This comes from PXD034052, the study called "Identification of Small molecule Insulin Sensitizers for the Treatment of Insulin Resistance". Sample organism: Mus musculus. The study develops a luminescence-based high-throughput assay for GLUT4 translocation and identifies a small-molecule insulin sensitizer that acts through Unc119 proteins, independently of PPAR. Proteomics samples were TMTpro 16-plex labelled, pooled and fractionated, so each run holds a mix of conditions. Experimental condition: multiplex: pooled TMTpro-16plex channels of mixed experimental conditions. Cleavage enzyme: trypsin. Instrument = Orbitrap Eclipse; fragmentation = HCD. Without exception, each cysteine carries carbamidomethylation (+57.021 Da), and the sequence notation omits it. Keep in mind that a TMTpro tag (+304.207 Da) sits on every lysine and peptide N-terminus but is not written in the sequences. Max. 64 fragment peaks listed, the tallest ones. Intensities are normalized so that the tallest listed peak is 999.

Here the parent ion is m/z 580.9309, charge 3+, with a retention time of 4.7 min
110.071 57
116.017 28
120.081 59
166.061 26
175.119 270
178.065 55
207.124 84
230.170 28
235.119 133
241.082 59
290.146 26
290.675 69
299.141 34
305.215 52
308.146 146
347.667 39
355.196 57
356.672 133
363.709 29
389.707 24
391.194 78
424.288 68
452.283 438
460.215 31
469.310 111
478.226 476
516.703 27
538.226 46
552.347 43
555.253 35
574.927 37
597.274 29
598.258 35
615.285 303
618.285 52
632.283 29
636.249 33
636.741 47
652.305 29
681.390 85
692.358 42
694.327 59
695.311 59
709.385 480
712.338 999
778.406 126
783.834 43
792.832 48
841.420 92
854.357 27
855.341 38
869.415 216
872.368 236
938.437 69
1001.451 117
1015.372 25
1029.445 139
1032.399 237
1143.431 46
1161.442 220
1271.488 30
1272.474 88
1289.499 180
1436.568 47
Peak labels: 175.119 -> y1 +R; 290.146 -> y2 +D; 391.194 -> y3 +T; 478.226 -> y4 +S; 615.285 -> y5 +H; 308.146 -> y5 2+; 712.338 -> y6 +P; 356.672 -> y6 2+; 872.368 -> y7 +C; 1032.399 -> y8 +C; 516.703 -> y8 2+; 1161.442 -> y9 +E; 1289.499 -> y10 +Q; 452.283 -> b1 +F; 709.385 -> b3 +QE; 869.415 -> b4 +C; 1029.445 -> b5 +C; 632.283 -> b7 2+ +PH; 783.834 -> b10 2+ +STD; 460.215 -> y4-H2O; 597.274 -> y5-H2O; 598.258 -> y5-NH3; 299.141 -> y5-H2O 2+; 694.327 -> y6-H2O; 695.311 -> y6-NH3; 347.667 -> y6-H2O 2+; 854.357 -> y7-H2O; 855.341 -> y7-NH3; 1015.372 -> y8-NH3; 1143.431 -> y9-H2O; 1271.488 -> y10-H2O; 1272.474 -> y10-NH3; 636.249 -> y10-H2O 2+; 636.741 -> y10-NH3 2+; 692.358 -> b3-NH3; 424.288 -> a1; 552.347 -> a2; 681.390 -> a3; 841.420 -> a4; 1001.451 -> a5; 574.927 -> precursor-H2O 3+; 207.124 -> int(PH-CO); 235.119 -> int(PH); 538.226 -> int(PHSTD); 110.071 -> imm(H); 120.081 -> imm(F); 305.215 -> intact tag
Putative peptide: FQECCPHSTDR (firm)
Calculated monoisotopic mass: 1739.7680 Da
Precursor mass error: +1.6 ppm
Precursor neutral mass: 1739.771 Da